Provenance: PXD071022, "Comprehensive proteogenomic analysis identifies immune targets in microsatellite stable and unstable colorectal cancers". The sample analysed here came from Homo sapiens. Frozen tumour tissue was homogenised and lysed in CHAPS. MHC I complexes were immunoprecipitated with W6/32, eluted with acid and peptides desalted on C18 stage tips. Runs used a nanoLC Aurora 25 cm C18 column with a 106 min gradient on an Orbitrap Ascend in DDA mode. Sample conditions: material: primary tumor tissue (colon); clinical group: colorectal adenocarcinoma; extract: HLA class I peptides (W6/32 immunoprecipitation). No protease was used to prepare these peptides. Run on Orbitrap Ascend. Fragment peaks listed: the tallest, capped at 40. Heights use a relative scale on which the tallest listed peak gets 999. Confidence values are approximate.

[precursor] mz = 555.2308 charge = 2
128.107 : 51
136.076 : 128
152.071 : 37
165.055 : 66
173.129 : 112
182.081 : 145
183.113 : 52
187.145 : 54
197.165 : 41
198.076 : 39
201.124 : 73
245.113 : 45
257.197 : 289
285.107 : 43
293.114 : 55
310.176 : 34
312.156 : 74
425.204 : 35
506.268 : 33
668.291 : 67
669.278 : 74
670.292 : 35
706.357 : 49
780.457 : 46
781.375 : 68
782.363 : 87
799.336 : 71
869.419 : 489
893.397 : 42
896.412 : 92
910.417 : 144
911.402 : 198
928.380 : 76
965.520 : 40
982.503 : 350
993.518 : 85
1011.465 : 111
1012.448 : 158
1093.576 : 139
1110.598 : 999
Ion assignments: 182.081 [y1] | 136.076 [imm Y] | 928.380 [b8] | 799.336 [b7] | 293.114 [y2-H2O] | 670.292 [b6]
Top candidate: HQFEGAEEY (90%)
Mods: none
Theoretical neutral mass: 1108.4462 Da
Share of listed intensity explained: 11%
From protein: Coagulation factor XII (F12, P00748)
Protein's organism: Homo sapiens
Order taken from the database: H1-A6
Probably co-isolated: KIYERTMAV (2+, m/z 555.80): 706.357 [y6] | 869.419 [y7] | 982.503 [y8] | 993.518 [b8]